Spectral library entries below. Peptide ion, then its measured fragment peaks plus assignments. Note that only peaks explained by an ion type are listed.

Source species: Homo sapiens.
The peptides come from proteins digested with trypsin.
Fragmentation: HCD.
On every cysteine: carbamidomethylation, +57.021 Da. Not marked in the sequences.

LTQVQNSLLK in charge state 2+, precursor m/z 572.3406
[101.071,94] imm Q
[129.102,69] y1-H2O
[130.086,37] y1-NH3
[147.112,82] y1
[187.143,71] a2
[197.128,41] b2-H2O
[215.139,42] b2
[260.196,33] y2
[315.166,21] int. NSL
[325.186,36] b3-H2O
[343.197,14] b3
[456.269,63] y8-H2O++
[460.311,15] y4
[574.355,43] y5
[684.399,11] y6-H2O
[685.387,32] y6-NH3
[702.413,72] y6
[801.481,100] y7
[912.518,33] y8-NH3
[929.532,61] y8
[1030.586,18] y9
Confidence: 99%

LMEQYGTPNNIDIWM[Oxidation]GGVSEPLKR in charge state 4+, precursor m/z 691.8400
[212.103,7] int. PN
[217.137,27] a2
[245.132,17] b2
[326.144,25] int. PNN
[374.174,8] b3
[439.230,12] int. PNNI
[471.771,15] y9++
[502.232,14] b4
[513.355,46] y4
[545.290,31] y10++
[554.259,19] int. PNNID
[606.329,19] y11-CH4SO++
[629.817,11] y11-NH3++
[638.328,55] y11++
[648.001,16] y17+++
[648.334,26] y17+++ iso1
[665.295,7] b5
[694.870,16] y12++
[720.385,26] y13-CH4SO++
[729.426,42] y6
[752.383,100] y13++
[805.357,18] b7-H2O
[808.926,15] y14++
[823.371,18] b7
[865.945,19] y15++
[885.512,14] y8
[922.968,5] y16++
[942.537,65] y9
[1025.577,14] y10-CH4SO
[1089.567,21] y10
[1148.503,6] b10
[1275.659,7] y11
Confidence: 99%

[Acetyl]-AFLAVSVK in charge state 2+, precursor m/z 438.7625
[114.055,8] b1
[120.081,56] imm F
[129.102,42] y1-H2O
[130.086,32] y1-NH3
[147.113,43] y1
[185.128,7] int. LA
[246.181,7] y2
[261.123,100] b2
[333.211,21] y3
[373.724,7] y7-NH3++
[432.280,16] y4
[503.320,35] y5
[613.332,17] b6-H2O
[616.402,28] y6
[631.346,18] b6
[763.471,16] y7
Confidence: 99%

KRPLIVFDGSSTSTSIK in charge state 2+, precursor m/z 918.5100
[120.081,29] imm F
[129.102,100] y1-H2O
[130.086,48] y1-NH3
[147.112,76] y1
[260.196,23] y2
[268.176,47] b2-NH3
[285.202,50] b2
[324.227,14] int. PLI
[347.229,37] y3
[448.274,20] y4
[535.311,18] y5
[580.430,12] a5
[608.423,20] b5
[636.354,11] y6
[707.493,22] b6
[779.912,15] b15-H2O++
[780.409,17] b15-NH3++
[854.569,10] b7
[867.438,32] y9
[909.512,14] precursor-H2O++
[909.995,23] precursor-NH3++
[969.587,68] b8
[1113.637,11] b10
[1129.538,15] y11
[1558.823,11] b15-H2O
[1559.808,15] b15-NH3
Confidence: 90%

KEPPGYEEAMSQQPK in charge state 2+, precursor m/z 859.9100
[129.103,47] y1-H2O
[147.113,18] y1
[155.082,5] int. PG
[195.112,4] int. PP
[216.098,4] int. SQ
[226.155,24] y2-H2O
[240.134,30] b2-H2O
[244.165,100] y2
[258.146,10] b2
[354.214,6] y3-H2O
[355.199,17] b3
[544.243,7] int. PPGYE
[587.316,9] y5
[731.337,70] y13++
[789.399,10] y7
[1047.484,10] y9
[1210.557,7] y10
[1267.568,9] y11
[1364.627,36] y12
[1461.677,34] y13
Confidence: 99%